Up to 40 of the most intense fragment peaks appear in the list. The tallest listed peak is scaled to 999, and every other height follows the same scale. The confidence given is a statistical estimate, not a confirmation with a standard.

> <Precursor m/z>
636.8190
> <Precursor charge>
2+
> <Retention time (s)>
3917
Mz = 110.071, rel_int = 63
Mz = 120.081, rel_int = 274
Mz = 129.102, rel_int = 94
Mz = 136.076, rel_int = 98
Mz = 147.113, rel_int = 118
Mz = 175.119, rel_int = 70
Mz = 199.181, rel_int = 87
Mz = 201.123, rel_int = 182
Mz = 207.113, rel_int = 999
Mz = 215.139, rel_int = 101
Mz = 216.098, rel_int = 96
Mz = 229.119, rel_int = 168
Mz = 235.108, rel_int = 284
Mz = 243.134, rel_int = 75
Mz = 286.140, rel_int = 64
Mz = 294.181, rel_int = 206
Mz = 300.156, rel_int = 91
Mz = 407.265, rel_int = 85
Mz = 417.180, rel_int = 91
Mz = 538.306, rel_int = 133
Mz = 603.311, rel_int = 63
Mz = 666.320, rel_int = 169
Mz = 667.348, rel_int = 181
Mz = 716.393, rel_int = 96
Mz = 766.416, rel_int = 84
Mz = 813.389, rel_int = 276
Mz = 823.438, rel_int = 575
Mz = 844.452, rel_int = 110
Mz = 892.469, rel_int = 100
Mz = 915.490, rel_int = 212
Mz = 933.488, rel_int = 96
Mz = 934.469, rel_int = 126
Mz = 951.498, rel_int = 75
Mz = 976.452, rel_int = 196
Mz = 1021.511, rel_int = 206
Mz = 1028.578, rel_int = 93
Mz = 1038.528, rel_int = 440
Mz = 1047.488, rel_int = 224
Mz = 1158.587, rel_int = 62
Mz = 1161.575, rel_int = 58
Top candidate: SFSQGVEMIFK (near certain)
PTMs: none
Theoretical neutral mass: 1271.6220 Da
Mass error: +1.1 ppm
Matched intensity: 67%
Backbone bonds with an ion: 9 of 10
Observed mass: 1271.623 Da
Residues the ladder does not order: S1-F2
Peak annotations: 120.081 immonium F | 129.102 y1-H2O | 147.113 y1 | 201.123 VE-CO internal | 207.113 a2 | 216.098 SQ internal | 229.119 VE internal | 235.108 b2 | 286.140 GVE internal | 294.181 y2 | 407.265 y3 | 417.180 GVEM internal | 538.306 y4 | 667.348 y5 | 766.416 y6 | 823.438 y7 | 933.488 y8-H2O | 934.469 y8-NH3 | 951.498 y8 | 1021.511 y9-NH3 | 1038.528 y9

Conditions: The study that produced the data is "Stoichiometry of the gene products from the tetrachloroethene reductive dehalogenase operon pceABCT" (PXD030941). For digestion, trypsin was used. Recorded on Orbitrap Exploris 480.